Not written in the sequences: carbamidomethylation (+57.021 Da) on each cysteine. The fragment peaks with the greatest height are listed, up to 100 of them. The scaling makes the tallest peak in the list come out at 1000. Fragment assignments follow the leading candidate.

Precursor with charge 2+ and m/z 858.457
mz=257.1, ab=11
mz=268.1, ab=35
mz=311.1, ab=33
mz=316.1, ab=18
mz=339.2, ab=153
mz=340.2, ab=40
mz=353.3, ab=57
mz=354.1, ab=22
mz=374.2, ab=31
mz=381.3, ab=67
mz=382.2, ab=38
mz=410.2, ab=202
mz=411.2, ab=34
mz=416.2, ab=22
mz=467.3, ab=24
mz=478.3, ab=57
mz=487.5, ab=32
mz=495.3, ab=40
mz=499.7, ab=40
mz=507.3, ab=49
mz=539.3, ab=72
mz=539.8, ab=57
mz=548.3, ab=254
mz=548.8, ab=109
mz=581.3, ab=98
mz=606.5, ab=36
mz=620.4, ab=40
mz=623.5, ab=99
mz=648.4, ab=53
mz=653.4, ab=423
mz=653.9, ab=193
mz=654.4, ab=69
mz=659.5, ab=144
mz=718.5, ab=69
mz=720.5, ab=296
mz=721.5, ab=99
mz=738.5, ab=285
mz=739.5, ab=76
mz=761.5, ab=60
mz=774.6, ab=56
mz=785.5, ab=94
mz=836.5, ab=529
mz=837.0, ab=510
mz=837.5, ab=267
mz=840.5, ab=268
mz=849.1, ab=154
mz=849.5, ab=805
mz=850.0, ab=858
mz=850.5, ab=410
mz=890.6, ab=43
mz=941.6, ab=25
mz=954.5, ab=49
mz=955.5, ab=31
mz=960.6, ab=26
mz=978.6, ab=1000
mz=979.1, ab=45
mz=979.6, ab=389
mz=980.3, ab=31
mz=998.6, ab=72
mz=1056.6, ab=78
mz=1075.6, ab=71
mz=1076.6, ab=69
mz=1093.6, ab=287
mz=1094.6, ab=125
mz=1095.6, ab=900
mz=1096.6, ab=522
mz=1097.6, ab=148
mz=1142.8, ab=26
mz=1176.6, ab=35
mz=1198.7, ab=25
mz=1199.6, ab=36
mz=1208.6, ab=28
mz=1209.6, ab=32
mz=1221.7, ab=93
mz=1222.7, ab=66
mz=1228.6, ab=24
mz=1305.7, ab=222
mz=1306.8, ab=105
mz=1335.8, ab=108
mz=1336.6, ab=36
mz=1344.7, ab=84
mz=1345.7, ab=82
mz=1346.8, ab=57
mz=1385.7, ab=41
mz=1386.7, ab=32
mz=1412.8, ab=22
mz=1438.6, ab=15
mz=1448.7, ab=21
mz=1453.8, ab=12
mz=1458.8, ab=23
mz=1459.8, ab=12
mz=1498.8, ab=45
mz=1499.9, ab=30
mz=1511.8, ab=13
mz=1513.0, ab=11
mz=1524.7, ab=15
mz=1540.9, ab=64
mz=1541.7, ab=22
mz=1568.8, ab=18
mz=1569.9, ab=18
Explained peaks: {"b3": 268.1, "a4": 353.3, "b4": 381.3, "a5": 467.3, "b5-NH3": 478.3, "b5": 495.3, "b6-NH3": 606.5, "b6": 623.5, "y12-H2O^2": 659.5, "y7": 718.5, "b7-H2O": 720.5, "b7": 738.5, "b7 13C": 739.5, "b15^2": 785.5, "prec-H2O^2": 849.5, "y9-H2O": 960.6, "y9": 978.6, "b9": 998.6, "y10-H2O": 1075.6, "y10": 1093.6, "y10 13C": 1094.6, "b11": 1142.8, "b12": 1199.6, "y11": 1221.7, "y11 13C": 1222.7, "y12": 1335.8, "y12 13C": 1336.6, "b13": 1385.7, "b13 13C": 1386.7, "y13": 1448.7, "b14": 1498.8, "b14 13C": 1499.9}
Top candidate: PGLINKDPYGSGWIAK, probability 0.99
Modifications: none | Elemental formula: C80H122N20O22 | Monoisotopic mass: 1714.9043 Da | Source protein: Glycine cleavage system H protein (gcvH, A0A1E7YWM3) | Neutral mass: 1714.899 Da | Order taken from the database: P1-L3, P8-Y9, G10-S11

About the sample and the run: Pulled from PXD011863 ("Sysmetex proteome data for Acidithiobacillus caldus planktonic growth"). The sample was prepared from Acidithiobacillus caldus. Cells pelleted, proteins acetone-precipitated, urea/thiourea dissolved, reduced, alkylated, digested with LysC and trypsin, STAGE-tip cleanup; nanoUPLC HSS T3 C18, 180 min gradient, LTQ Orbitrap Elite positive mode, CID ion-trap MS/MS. The sample: material: planktonic cells. Protease used: trypsin. Acquisition was done on LTQ Orbitrap Elite. Expect fragment mass errors of up to 0.5 m/z.